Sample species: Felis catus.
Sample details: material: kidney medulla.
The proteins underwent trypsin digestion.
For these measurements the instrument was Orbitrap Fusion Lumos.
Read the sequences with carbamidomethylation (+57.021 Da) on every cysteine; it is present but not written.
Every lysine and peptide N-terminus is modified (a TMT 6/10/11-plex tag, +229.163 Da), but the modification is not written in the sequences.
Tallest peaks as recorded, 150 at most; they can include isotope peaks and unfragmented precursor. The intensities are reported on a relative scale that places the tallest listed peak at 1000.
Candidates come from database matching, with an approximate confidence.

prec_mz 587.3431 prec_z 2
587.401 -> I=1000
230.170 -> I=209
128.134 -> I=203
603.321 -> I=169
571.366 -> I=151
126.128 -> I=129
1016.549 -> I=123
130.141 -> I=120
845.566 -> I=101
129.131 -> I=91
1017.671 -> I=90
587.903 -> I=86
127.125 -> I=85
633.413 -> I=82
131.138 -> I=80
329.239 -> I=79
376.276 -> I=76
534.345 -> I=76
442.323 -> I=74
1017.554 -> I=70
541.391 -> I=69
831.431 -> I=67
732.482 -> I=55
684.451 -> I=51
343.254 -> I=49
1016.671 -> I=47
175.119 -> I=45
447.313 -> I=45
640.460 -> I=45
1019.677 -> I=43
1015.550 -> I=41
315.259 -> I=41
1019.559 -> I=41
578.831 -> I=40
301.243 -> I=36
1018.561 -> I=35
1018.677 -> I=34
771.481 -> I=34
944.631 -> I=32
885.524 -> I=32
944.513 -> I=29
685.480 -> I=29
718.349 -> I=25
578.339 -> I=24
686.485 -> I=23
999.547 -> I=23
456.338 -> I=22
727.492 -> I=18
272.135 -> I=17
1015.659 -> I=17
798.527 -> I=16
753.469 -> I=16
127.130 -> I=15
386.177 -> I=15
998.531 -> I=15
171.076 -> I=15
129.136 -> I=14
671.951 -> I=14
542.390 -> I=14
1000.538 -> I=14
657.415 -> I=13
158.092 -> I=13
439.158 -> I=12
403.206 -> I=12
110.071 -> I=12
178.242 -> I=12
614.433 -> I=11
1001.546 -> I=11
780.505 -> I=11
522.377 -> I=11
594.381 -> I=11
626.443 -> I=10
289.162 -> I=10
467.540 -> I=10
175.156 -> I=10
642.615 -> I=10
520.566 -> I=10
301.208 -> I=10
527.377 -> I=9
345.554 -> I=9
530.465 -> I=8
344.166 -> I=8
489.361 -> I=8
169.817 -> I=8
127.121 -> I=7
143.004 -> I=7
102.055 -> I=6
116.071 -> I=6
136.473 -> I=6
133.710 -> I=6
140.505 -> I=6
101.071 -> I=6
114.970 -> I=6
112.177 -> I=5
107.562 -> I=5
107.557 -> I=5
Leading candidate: ILDLSNNR (almost certain)
PTMs: only the fixed ones
Monoisotopic mass: 1172.6716 Da
Mass error: +0.0 ppm
Bonds covered: 7 of 7
Neutral mass: 1172.672 Da
Order taken from the database: none
Peak assignments:
reporter: 126.13
reporter: 127.12
reporter: 127.13
reporter: 127.13
reporter: 128.13
reporter: 129.13
reporter: 129.14
reporter: 130.14
reporter: 131.14
y1-17: 158.09
y1: 175.12
intact tag: 230.17
y2-17: 272.14
y2: 289.16
a1: 315.26
b1: 343.25
y3-17: 386.18
y3: 403.21
b2: 456.34
b3: 571.37
precursor-18(2+): 578.34
precursor-17(2+): 578.83
y5: 603.32
b4: 684.45
y6: 718.35
b5-18: 753.47
b5: 771.48
y7: 831.43
b6: 885.52
Likely also present: VLVVSAK [z=2] - y1 376.28, b2 442.32, y2 447.31, y3 534.35, b3 541.39, y4 633.41, b4 640.46, b5 727.49, y5 732.48, b6 798.53, y6 845.57